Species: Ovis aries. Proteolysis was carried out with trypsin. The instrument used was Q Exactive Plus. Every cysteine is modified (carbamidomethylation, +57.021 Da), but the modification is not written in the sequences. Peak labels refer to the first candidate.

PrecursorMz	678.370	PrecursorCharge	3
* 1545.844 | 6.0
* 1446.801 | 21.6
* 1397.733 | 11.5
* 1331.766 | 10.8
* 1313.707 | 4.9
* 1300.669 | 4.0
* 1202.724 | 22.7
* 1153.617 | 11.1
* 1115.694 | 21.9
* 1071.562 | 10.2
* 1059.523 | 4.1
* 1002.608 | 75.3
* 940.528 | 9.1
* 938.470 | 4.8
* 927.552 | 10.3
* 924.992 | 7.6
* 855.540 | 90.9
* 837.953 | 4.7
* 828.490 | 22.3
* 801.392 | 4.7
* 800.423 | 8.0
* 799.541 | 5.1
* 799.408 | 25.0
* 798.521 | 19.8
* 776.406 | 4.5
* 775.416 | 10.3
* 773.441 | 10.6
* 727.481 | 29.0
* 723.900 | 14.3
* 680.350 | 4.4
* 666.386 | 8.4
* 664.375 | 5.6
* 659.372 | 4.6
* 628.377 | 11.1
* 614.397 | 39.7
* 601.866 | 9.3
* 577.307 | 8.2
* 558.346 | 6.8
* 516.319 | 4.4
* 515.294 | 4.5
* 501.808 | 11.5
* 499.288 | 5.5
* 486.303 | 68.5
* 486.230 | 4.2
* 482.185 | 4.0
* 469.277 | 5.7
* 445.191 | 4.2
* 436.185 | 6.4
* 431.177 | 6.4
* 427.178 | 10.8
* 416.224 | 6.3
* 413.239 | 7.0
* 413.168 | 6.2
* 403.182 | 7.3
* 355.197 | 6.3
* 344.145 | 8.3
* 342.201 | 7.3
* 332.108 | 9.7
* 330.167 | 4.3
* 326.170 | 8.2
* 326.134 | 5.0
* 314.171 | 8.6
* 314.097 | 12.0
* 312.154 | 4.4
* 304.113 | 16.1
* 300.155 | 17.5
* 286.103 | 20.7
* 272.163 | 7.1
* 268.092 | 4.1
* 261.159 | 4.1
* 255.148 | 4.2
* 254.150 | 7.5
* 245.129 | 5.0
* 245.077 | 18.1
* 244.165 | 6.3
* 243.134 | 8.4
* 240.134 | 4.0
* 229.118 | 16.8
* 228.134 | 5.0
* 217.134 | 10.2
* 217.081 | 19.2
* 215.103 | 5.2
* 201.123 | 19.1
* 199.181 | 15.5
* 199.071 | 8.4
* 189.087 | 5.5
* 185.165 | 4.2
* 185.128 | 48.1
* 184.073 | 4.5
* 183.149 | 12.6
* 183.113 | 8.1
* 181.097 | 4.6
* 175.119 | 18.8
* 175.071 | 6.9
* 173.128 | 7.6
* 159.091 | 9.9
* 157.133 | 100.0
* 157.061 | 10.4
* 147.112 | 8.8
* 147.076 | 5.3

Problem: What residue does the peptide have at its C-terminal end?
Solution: Arginine (R)

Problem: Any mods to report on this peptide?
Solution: No modifications to list.

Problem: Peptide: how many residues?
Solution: Residues: 19.

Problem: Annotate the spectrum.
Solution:
175.119,y1
486.303,y4
614.397,y5
727.481,y6
798.521,y7
855.540,y8
1002.608,y9
501.808,y9^2
1115.694,y10
558.346,y10^2
1202.724,y11
601.866,y11^2
1331.766,y12
666.386,y12^2
1446.801,y13
723.900,y13^2
773.441,y14^2
837.953,y15^2
924.992,y17^2
185.128,b2
272.163,b3
469.277,y4-NH3
254.150,b3-H2O
157.133,a2
244.165,a3
147.076,int SS-CO
157.061,int SS-H2O
173.128,int LS-CO
175.071,int SS
183.113,int LS-H2O
189.087,int SE-CO
199.071,int SE-H2O
201.123,int LS
215.103,int VD
217.081,int SE
229.118,int EV
245.077,int DE
261.159,int LF
286.103,int SSE-H2O
304.113,int SSE
312.154,int ESL-H2O
314.097,int DES-H2O
326.134,int EVD-H2O
330.167,int ESL
332.108,int DES
344.145,int EVD
403.182,int SSEV
431.177,int SEVD
445.191,int DESL

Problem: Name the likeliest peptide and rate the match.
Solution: {"ALSSEVDESLFGAIKPLTR": "very strong, 99%"}
Apparently also in the isolation window: KHGLEVIYMIEPIDEYCVQQLK, 4+, precursor 677.10. Ions: y1 147.112, b6 664.375, y6 775.416, y7 938.470, b8 940.528, b9 1071.562